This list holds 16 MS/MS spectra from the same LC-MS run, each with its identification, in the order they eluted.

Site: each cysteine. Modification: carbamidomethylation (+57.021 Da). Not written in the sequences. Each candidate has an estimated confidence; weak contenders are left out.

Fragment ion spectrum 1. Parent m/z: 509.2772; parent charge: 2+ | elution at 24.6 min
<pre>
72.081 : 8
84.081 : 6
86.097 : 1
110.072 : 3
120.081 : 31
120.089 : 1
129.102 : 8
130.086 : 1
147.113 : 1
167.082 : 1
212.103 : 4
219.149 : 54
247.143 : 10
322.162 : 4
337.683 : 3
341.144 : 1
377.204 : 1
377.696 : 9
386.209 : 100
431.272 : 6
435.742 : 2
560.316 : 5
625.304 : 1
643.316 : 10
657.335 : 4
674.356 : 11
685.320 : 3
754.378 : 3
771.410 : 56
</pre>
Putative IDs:
1) FVPNEQRK - 0.99
Cleavages seen: 6 of 7
Matched peaks: 386.209 -> y6++; 771.410 -> y6+; 219.149 -> a2+; 120.081 -> Imm-F; 674.356 -> y5+; 247.143 -> b2+; 377.696 -> y6-NH3++; 72.081 -> Imm-V; 129.102 -> y1-H2O+; 84.081 -> Imm-K-NH3; 431.272 -> y3+; 560.316 -> y4+; 657.335 -> y5-NH3+; 212.103 -> int PN; 337.683 -> y5++; 754.378 -> y6-NH3+; 435.742 -> y7++; 130.086 -> y1-NH3+; 147.113 -> y1+; 377.204 -> y6-H2O++; 341.144 -> int PNE; 625.304 -> int PNEQR

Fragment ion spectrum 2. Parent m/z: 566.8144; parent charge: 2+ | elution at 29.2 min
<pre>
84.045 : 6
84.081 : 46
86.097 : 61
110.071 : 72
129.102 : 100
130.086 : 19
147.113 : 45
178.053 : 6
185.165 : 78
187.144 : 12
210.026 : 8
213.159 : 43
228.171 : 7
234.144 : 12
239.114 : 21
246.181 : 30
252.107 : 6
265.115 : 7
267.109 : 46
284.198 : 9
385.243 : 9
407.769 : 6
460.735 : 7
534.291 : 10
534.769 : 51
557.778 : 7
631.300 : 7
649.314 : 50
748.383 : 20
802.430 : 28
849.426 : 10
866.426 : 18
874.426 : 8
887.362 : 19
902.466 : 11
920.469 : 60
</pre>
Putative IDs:
1) LVATVDGKDSK - 0.99
Cleavages seen: 7 of 10
Matched peaks: 129.102 -> y1-H2O+; 185.165 -> a2+; 86.097 -> Imm-L/I; 920.469 -> y9+; 649.314 -> y6+; 84.081 -> Imm-K-NH3; 147.113 -> y1+; 213.159 -> b2+; 748.383 -> y7+; 130.086 -> y1-NH3+; 234.144 -> y2+; 902.466 -> y9-H2O+; 849.426 -> y8+; 534.291 -> y5+; 284.198 -> b3+; 385.243 -> b4+; 460.735 -> y9++; 631.300 -> y6-H2O+

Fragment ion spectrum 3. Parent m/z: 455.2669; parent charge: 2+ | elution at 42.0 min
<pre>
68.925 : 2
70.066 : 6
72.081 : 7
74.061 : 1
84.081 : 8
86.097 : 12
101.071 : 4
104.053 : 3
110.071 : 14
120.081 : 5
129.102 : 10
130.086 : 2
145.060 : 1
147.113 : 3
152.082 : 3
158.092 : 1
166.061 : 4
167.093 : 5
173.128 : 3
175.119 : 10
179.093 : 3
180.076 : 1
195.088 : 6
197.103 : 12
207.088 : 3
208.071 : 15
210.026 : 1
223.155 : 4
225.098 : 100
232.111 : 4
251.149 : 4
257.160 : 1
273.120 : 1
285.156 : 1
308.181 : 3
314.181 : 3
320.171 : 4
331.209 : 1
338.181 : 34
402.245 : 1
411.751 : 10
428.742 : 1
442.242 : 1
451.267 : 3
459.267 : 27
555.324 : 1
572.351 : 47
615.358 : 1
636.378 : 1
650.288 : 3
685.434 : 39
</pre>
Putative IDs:
1) SHIIGAGVR - 0.99
Cleavages seen: 7 of 8
Matched peaks: 225.098 -> b2+; 572.351 -> y6+; 685.434 -> y7+; 338.181 -> b3+; 459.267 -> y5+; 110.071 -> Imm-H; 86.097 -> Imm-L/I; 197.103 -> a2+; 411.751 -> y8++; 175.119 -> y1+; 72.081 -> Imm-V; 251.149 -> int HI; 223.155 -> int HI-CO; 320.171 -> b3-H2O+; 207.088 -> b2-H2O+; 451.267 -> b4+; 314.181 -> y3-NH3+; 442.242 -> y5-NH3+; 158.092 -> y1-NH3+; 555.324 -> y6-NH3+; 402.245 -> y4+; 285.156 -> int GAGV; 331.209 -> y3+; 257.160 -> y2-NH3+

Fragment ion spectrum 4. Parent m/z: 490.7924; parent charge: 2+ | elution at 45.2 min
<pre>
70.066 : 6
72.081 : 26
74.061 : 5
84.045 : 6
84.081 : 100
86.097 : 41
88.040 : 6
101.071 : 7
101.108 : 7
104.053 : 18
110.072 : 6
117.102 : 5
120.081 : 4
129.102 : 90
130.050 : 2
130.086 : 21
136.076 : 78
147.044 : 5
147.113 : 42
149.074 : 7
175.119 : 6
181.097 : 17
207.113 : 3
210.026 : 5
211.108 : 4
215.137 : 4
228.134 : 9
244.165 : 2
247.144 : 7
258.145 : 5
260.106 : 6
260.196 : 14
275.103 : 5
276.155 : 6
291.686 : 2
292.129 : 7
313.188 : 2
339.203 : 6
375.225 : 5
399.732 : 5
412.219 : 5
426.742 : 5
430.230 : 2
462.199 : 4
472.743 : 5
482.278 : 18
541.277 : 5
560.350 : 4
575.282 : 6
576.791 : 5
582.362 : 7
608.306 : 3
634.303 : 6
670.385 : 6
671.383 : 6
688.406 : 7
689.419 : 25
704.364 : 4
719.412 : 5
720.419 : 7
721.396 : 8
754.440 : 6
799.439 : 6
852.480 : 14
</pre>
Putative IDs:
1) KYSQTIIK - 0.99
Cleavages seen: 5 of 7
Matched peaks: 84.081 -> Imm-K-NH3; 129.102 -> y1-H2O+; 136.076 -> Imm-Y; 147.113 -> y1+; 86.097 -> Imm-L/I; 689.419 -> y6+; 130.086 -> y1-NH3+; 482.278 -> precursor-NH3++; 852.480 -> y7+; 260.196 -> y2+; 721.396 -> b6+; 101.071 -> Imm-Q; 101.108 -> a1+; 84.045 -> Imm-Q-NH3; 74.061 -> Imm-T; 426.742 -> y7++; 704.364 -> b6-NH3+; 608.306 -> b5+; 430.230 -> int SQTI

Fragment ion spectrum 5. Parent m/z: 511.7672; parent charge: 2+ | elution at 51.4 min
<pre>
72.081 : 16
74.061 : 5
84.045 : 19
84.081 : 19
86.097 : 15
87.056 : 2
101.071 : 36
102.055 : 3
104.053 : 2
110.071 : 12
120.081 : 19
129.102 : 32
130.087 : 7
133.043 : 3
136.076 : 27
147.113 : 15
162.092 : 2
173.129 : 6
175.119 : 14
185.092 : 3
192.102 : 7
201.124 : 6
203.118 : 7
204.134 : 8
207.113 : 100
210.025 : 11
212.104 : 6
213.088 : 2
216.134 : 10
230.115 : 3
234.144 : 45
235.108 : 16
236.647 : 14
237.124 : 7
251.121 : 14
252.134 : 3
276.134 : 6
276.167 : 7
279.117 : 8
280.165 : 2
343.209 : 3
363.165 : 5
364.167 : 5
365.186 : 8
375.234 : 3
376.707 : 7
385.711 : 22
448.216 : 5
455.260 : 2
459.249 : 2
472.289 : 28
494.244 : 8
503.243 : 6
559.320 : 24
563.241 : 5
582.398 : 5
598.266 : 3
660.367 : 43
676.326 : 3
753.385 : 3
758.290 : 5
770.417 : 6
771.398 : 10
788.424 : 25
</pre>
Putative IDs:
1) SFQTSPVTR - 0.99
Cleavages seen: 7 of 8
Matched peaks: 207.113 -> a2+; 660.367 -> y6+; 101.071 -> Imm-Q; 472.289 -> y4+; 788.424 -> y7+; 559.320 -> y5+; 385.711 -> y7-H2O++; 120.081 -> Imm-F; 84.045 -> Imm-Q-NH3; 235.108 -> b2+; 72.081 -> Imm-V; 175.119 -> y1+; 236.647 -> y4++; 771.398 -> y7-NH3+; 276.167 -> y2+; 201.124 -> int VT; 770.417 -> y7-H2O+; 276.134 -> int FQ; 173.129 -> int VT-CO; 212.104 -> int QT-H2O; 74.061 -> Imm-T; 363.165 -> b3+; 230.115 -> int QT; 185.092 -> int SP; 375.234 -> y3+; 455.260 -> y4-NH3+; 459.249 -> y8-H2O++; 280.165 -> y5++

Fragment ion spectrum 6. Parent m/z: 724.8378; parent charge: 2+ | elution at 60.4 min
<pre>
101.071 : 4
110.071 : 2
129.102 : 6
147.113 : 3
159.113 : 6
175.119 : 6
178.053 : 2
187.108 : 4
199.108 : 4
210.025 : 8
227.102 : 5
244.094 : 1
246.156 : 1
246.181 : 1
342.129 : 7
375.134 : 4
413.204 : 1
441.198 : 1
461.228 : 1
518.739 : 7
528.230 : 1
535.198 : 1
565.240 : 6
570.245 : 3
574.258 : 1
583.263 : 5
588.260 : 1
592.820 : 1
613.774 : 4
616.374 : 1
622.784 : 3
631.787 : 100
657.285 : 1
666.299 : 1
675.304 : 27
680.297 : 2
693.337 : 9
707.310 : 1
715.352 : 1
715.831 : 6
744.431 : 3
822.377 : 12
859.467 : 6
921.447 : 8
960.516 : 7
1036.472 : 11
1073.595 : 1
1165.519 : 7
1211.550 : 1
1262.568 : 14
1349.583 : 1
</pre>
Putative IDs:
1) VSPEDVEKCTER - 0.99
Cleavages seen: 9 of 11
Matched peaks: 631.787 -> y10++; 675.304 -> y11++; 1262.568 -> y10+; 822.377 -> y6+; 1036.472 -> y8+; 693.337 -> y5+; 921.447 -> y7+; 342.129 -> int PED; 1165.519 -> y9+; 518.739 -> y8++; 175.119 -> y1+; 159.113 -> a2+; 565.240 -> y4+; 715.831 -> precursor-H2O++; 583.263 -> y9++; 227.102 -> int PE; 199.108 -> int PE-CO; 187.108 -> b2+; 570.245 -> int PEDVE; 622.784 -> y10-H2O++; 666.299 -> y11-H2O++; 441.198 -> int PEDV; 461.228 -> y7++; 574.258 -> y9-H2O++; 413.204 -> b4+; 528.230 -> b5+

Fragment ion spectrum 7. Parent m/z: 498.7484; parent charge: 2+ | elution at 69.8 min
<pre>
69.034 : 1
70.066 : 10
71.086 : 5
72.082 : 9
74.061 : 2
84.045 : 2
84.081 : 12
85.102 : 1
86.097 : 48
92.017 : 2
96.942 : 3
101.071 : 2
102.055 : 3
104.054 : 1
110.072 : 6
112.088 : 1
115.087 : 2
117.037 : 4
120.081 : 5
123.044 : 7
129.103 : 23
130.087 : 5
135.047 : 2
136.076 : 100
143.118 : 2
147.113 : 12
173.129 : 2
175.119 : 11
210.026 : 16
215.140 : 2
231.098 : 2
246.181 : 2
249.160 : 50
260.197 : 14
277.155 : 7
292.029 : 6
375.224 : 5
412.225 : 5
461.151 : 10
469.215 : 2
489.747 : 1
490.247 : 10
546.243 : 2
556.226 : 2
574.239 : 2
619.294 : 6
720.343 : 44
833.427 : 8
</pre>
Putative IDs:
1) YLTEDDLK - 0.99
Cleavages seen: 7 of 7
Matched peaks: 136.076 -> Imm-Y; 249.160 -> a2+; 86.097 -> Imm-L/I; 720.343 -> y6+; 129.103 -> y1-H2O+; 260.197 -> y2+; 147.113 -> y1+; 84.081 -> Imm-K-NH3; 461.151 -> int TEDD; 490.247 -> y4+; 833.427 -> y7+; 277.155 -> b2+; 619.294 -> y5+; 130.087 -> y1-NH3+; 375.224 -> y3+; 102.055 -> Imm-E; 215.140 -> int LT; 231.098 -> int TE; 84.045 -> Imm-E-H2O; 74.061 -> Imm-T; 489.747 -> precursor-H2O++

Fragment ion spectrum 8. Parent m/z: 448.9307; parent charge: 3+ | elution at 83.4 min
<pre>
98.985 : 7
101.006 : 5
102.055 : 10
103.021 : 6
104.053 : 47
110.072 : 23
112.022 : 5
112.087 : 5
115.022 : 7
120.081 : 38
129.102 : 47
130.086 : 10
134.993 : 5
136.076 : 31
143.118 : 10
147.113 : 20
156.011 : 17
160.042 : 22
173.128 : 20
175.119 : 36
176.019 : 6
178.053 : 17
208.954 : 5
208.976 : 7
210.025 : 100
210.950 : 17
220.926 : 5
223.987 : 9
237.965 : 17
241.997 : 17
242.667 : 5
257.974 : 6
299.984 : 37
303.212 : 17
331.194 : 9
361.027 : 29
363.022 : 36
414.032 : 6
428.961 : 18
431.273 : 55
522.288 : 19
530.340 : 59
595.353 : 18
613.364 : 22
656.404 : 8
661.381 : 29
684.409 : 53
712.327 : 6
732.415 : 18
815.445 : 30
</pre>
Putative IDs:
1) IRELTAMVQKR - 0.99
Cleavages seen: 6 of 10
Matched peaks: 530.340 -> y4+; 431.273 -> y3+; 684.409 -> b6+; 104.053 -> Imm-M; 175.119 -> y1+; 815.445 -> b7+; 661.381 -> y5+; 613.364 -> b5+; 732.415 -> y6+; 595.353 -> b5-H2O+; 303.212 -> y2+; 102.055 -> Imm-E; 331.194 -> y5++; 656.404 -> a6+; 112.087 -> Imm-R-NH3

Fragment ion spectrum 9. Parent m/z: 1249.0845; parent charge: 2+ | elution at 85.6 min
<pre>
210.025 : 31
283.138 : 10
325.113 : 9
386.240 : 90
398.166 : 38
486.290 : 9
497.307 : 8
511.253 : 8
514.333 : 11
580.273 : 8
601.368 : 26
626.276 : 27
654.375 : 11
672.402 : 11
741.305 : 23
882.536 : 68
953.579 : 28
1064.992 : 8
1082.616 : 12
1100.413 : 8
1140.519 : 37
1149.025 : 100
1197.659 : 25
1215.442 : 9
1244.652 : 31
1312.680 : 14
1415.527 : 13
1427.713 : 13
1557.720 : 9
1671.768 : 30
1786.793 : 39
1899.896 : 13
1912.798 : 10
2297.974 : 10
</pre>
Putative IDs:
1) SLPANDLDDEDDDEAPLASKPAAK - 0.99
Cleavages seen: 16 of 23
Matched peaks: 1149.025 -> y22++; 386.240 -> y4+; 882.536 -> y9+; 1786.793 -> y17+; 398.166 -> int PAND; 1140.519 -> b22++; 1671.768 -> y16+; 953.579 -> y10+; 626.276 -> int PANDLD; 601.368 -> y6+; 1197.659 -> y12+; 1312.680 -> y13+; 1415.527 -> b13+; 1427.713 -> y14+; 1899.896 -> y18+; 1082.616 -> y11+; 514.333 -> y5+; 672.402 -> y7+; 283.138 -> int PAN; 1064.992 -> y20++; 497.307 -> y5-NH3+; 511.253 -> int PANDL; 580.273 -> b6-H2O+

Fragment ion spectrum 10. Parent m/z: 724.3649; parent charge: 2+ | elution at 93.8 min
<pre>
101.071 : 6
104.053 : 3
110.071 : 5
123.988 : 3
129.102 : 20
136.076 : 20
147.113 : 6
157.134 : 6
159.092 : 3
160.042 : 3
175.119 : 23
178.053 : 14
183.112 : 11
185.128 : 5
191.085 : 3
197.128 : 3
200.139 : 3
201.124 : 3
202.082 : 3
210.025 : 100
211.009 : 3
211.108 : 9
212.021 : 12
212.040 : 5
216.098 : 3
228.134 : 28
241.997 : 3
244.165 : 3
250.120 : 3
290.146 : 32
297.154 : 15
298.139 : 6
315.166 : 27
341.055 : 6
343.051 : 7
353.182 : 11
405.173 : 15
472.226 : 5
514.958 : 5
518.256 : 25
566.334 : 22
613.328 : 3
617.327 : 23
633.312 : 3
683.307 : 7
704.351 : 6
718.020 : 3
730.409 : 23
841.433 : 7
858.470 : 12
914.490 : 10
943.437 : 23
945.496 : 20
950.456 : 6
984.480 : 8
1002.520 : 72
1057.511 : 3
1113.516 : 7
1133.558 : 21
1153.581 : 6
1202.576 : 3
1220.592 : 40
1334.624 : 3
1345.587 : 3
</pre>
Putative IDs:
1) LNSMGSQLVIDDR - 0.99
Cleavages seen: 12 of 12
Matched peaks: 1002.520 -> y9+; 1220.592 -> y11+; 290.146 -> y2+; 228.134 -> b2+; 315.166 -> b3+; 518.256 -> y4+; 730.409 -> y6+; 617.327 -> y5+; 175.119 -> y1+; 1133.558 -> y10+; 945.496 -> y8+; 405.173 -> y3+; 297.154 -> b3-H2O+; 858.470 -> y7+; 211.108 -> b2-NH3+; 841.433 -> y7-NH3+; 101.071 -> Imm-Q; 298.139 -> b3-NH3+; 216.098 -> int SQ; 104.053 -> Imm-M; 1334.624 -> y12+; 200.139 -> a2+; 202.082 -> int NS; 1202.576 -> y11-H2O+

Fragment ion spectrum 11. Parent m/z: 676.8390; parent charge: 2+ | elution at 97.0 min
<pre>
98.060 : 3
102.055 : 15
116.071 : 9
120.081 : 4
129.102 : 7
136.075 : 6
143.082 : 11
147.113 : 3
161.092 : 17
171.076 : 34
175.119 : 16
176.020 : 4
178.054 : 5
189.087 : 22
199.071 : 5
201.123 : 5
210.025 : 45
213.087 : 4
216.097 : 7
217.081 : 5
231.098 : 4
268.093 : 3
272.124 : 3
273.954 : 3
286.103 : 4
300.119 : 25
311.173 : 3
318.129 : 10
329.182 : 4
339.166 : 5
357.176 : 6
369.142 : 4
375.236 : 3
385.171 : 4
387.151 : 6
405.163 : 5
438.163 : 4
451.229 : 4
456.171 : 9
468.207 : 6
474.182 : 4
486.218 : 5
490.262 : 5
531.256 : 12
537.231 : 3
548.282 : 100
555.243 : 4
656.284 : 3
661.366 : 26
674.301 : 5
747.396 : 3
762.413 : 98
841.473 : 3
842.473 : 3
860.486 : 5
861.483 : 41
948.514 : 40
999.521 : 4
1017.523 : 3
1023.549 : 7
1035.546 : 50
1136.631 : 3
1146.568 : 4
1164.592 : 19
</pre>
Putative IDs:
1) STESSVTIPFER - 0.99
Cleavages seen: 9 of 11
Matched peaks: 548.282 -> y4+; 762.413 -> y6+; 1035.546 -> y9+; 861.483 -> y7+; 948.514 -> y8+; 171.076 -> b2-H2O+; 661.366 -> y5+; 300.119 -> b3-H2O+; 189.087 -> b2+; 1164.592 -> y10+; 161.092 -> a2+; 175.119 -> y1+; 102.055 -> Imm-E; 531.256 -> y4-NH3+; 318.129 -> b3+; 387.151 -> b4-H2O+; 405.163 -> b4+; 201.123 -> int VT; 199.071 -> int ES-H2O; 217.081 -> int ES; 674.301 -> b7-H2O+; 231.098 -> int TE; 474.182 -> b5-H2O+; 213.087 -> int TE-H2O; 1146.568 -> y10-H2O+; 451.229 -> y3+; 120.081 -> Imm-F

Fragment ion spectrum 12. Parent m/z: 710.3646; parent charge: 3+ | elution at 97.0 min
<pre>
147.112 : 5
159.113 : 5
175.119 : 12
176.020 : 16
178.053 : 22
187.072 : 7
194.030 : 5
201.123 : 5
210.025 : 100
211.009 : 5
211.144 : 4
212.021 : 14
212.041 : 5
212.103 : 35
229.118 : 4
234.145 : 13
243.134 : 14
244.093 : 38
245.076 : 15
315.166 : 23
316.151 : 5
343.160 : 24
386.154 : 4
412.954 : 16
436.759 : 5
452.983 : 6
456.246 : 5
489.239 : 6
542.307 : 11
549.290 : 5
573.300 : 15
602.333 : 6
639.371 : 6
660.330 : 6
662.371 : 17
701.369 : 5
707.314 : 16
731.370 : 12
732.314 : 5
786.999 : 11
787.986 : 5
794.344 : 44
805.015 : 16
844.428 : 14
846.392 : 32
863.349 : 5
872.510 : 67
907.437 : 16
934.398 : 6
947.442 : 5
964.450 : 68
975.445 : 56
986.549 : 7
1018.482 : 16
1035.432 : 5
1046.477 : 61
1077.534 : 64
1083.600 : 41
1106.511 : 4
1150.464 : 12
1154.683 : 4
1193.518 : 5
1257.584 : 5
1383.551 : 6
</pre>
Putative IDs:
1) TRSIDSADEAPNPLLTVDSK - 0.99
Cleavages seen: 12 of 19
Matched peaks: 872.510 -> y8+; 1046.477 -> b10+; 975.445 -> b9+; 1083.600 -> y10+; 846.392 -> b8+; 662.371 -> y6+; 1018.482 -> a10+; 573.300 -> b5+; 234.145 -> y2+; 731.370 -> b7+; 542.307 -> y10++; 986.549 -> y9+; 660.330 -> b6+; 639.371 -> int PLLTVD; 549.290 -> y5+; 436.759 -> y8++; 1257.584 -> b12+; 147.112 -> y1+; 947.442 -> a9+; 316.151 -> int SID

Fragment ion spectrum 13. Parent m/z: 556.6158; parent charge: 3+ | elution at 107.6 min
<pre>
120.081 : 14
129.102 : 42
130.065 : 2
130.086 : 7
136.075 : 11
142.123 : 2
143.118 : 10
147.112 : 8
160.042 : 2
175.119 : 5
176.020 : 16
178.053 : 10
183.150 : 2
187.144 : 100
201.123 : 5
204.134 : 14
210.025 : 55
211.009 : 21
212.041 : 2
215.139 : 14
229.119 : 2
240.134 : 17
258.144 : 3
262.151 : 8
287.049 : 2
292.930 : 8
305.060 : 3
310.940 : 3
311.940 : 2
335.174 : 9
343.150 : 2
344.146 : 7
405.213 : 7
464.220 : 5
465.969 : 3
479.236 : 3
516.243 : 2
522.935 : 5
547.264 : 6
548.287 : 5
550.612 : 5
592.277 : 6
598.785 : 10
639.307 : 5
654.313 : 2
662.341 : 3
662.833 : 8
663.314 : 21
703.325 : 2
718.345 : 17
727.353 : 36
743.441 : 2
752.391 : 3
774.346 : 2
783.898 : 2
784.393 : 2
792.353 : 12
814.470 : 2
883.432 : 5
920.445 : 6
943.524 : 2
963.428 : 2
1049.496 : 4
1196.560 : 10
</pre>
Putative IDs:
1) TIEKFEKEAQEMGK - 0.99
Cleavages seen: 13 of 13
Matched peaks: 187.144 -> a2+; 129.102 -> y1-H2O+; 727.353 -> y12++; 663.314 -> y6+; 718.345 -> y12-H2O++; 240.134 -> int EK-H2O; 120.081 -> Imm-F; 215.139 -> b2+; 204.134 -> y2+; 792.353 -> y7+; 1196.560 -> y10+; 598.785 -> y10++; 335.174 -> y3+; 147.112 -> y1+; 662.833 -> y11++; 130.086 -> y1-NH3+; 405.213 -> int EKF; 920.445 -> y8+; 592.277 -> y5+; 464.220 -> y4+; 522.935 -> y13+++; 550.612 -> precursor-H2O+++; 1049.496 -> y9+; 258.144 -> int EK; 774.346 -> y7-H2O+; 784.393 -> y13++ iso1; 654.313 -> y11-NH3++; 516.243 -> y9-H2O++; 783.898 -> y13++

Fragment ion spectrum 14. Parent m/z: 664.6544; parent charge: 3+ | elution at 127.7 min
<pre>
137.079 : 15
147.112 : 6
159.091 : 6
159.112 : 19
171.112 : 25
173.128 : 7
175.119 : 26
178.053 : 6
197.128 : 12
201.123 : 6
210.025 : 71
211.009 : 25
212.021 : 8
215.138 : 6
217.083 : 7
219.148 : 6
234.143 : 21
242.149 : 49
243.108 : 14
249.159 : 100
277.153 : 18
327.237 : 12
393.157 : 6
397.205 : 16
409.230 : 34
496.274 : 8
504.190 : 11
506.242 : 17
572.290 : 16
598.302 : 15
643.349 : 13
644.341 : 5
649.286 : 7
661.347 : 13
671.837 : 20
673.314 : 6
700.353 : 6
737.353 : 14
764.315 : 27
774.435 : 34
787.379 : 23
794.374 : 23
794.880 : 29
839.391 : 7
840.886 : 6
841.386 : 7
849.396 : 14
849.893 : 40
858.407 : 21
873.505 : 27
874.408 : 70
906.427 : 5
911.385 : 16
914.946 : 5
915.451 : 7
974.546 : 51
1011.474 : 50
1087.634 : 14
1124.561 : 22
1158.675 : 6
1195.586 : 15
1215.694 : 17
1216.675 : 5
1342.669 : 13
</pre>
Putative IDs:
1) YLQNMFALHSSQYPHR - 0.99
Cleavages seen: 15 of 15
Matched peaks: 249.159 -> a2+; 874.408 -> y7+; 1011.474 -> y8+; 242.149 -> int LQ; 849.893 -> y14-NH3++; 409.230 -> y3+; 794.880 -> y13++ iso1; 175.119 -> y1+; 794.374 -> y13++; 787.379 -> y6+; 1124.561 -> y9+; 858.407 -> y14++; 671.837 -> y11++; 277.153 -> b2+; 506.242 -> y8++; 572.290 -> y4+; 1195.586 -> y10+; 598.302 -> y10++; 737.353 -> y12++; 243.108 -> int QN; 849.396 -> y14-H2O++; 1342.669 -> y11+; 841.386 -> b14++ iso1; 915.451 -> y15++ iso1; 840.886 -> b14++; 393.157 -> int NMF; 700.353 -> y5+; 914.946 -> y15++; 906.427 -> y15-NH3++

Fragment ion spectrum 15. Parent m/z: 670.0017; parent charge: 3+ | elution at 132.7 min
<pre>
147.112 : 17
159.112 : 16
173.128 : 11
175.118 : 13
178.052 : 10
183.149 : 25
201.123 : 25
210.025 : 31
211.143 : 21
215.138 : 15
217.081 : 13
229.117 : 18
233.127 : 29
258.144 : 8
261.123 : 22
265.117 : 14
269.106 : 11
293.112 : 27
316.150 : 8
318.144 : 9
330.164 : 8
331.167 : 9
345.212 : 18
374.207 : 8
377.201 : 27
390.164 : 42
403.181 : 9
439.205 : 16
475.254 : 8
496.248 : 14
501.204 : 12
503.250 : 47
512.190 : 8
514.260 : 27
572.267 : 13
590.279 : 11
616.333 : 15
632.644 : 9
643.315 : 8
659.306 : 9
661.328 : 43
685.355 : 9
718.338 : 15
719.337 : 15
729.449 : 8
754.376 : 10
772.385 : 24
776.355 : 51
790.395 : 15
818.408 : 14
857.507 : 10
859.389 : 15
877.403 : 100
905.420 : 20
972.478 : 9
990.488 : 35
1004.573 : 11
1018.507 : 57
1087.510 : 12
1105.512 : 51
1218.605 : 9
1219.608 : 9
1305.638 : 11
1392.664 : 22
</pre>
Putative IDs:
1) LPYELSSLDLTDFHTEK - 0.98
Cleavages seen: 14 of 16
Matched peaks: 877.403 -> y7+; 1018.507 -> b9+; 1105.512 -> y9+; 776.355 -> y6+; 503.250 -> b4+; 661.328 -> y5+; 390.164 -> int PYE; 990.488 -> y8+; 233.127 -> int PY-CO; 377.201 -> y3+; 514.260 -> y4+; 293.112 -> int YE; 201.123 -> int LS; 183.149 -> a2+; 772.385 -> b7-H2O+; 261.123 -> int PY; 1392.664 -> y12+; 211.143 -> b2+; 229.117 -> int LD; 147.112 -> y1+; 439.205 -> y7++; 859.389 -> y7-H2O+; 215.138 -> int LT; 790.395 -> b7+; 616.333 -> b5+; 265.117 -> int YE-CO; 496.248 -> y4-H2O+; 217.081 -> int TD; 501.204 -> int TDFH; 1087.510 -> y9-H2O+; 173.128 -> int LS-CO; 1305.638 -> y11+; 590.279 -> int PYELS; 403.181 -> int SSLD; 685.355 -> b6-H2O+; 1219.608 -> y10+ iso1; 1218.605 -> y10+; 331.167 -> y5++; 972.478 -> y8-H2O+; 643.315 -> y5-H2O+; 475.254 -> a4+; 374.207 -> b3+; 316.150 -> int SLD; 330.164 -> int ELS; 258.144 -> y2-H2O+
Likely interfering peptide: TSFFQALSIPTK, charge 2, m/z 670.37; its peaks: 345.212 -> y3+; 729.449 -> y7+; 857.507 -> y8+; 1004.573 -> y9+

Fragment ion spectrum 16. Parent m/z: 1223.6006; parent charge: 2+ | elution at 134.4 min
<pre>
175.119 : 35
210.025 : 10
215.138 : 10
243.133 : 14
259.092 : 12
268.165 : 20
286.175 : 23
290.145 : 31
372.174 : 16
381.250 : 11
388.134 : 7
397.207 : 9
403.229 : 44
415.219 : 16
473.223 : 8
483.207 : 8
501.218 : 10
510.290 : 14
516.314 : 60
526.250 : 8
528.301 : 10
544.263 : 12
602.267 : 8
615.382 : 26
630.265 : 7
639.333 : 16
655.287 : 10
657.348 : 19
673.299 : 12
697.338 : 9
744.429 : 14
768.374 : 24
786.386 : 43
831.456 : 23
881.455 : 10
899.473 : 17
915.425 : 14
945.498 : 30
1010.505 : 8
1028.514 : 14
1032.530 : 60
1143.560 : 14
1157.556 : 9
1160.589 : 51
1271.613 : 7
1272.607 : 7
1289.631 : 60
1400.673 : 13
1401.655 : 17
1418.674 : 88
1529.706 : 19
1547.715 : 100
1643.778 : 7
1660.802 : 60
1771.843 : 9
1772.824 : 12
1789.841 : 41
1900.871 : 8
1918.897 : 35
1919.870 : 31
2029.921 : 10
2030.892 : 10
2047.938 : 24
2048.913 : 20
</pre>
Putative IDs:
1) IATLEEELEEEQSNSEVLLDR - 0.99
Cleavages seen: 18 of 20
Matched peaks: 1547.715 -> y13+; 1418.674 -> y12+; 1289.631 -> y11+; 1032.530 -> y9+; 516.314 -> y4+; 1660.802 -> y14+; 1160.589 -> y10+; 403.229 -> y3+; 786.386 -> b7+; 1789.841 -> y15+; 175.119 -> y1+; 1918.897 -> y16+; 290.145 -> y2+; 945.498 -> y8+; 615.382 -> y5+; 2047.938 -> y17+; 768.374 -> b7-H2O+; 286.175 -> b3+; 831.456 -> y7+; 268.165 -> b3-H2O+; 1529.706 -> y13-H2O+; 657.348 -> b6+; 899.473 -> b8+; 1401.655 -> y12-NH3+; 639.333 -> b6-H2O+; 415.219 -> int ATLE; 372.174 -> int LEE; 510.290 -> b5-H2O+; 1028.514 -> b9+; 1143.560 -> y10-NH3+; 744.429 -> y6+; 243.133 -> int LE; 1400.673 -> y12-H2O+; 1772.824 -> y15-NH3+; 259.092 -> int EE; 381.250 -> b4-H2O+; 501.218 -> int LEEE; 2029.921 -> y17-H2O+; 528.301 -> b5+; 2030.892 -> y17-NH3+; 215.138 -> int TL; 881.455 -> b8-H2O+; 1771.843 -> y15-H2O+; 1157.556 -> b10+; 473.223 -> int TLEE; 1010.505 -> b9-H2O+; 1900.871 -> y16-H2O+; 1272.607 -> y11-NH3+; 388.134 -> int EEE; 1643.778 -> y14-NH3+; 1271.613 -> y11-H2O+

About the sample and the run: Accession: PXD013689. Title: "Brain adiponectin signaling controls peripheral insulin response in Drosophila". The sample is from Drosophila melanogaster. Conditions of this sample: material: whole larvae lysate; extract: anti-Myc immunoprecipitation. The proteins underwent trypsin digestion. The mass spectrometer used for acquisition was Q Exactive.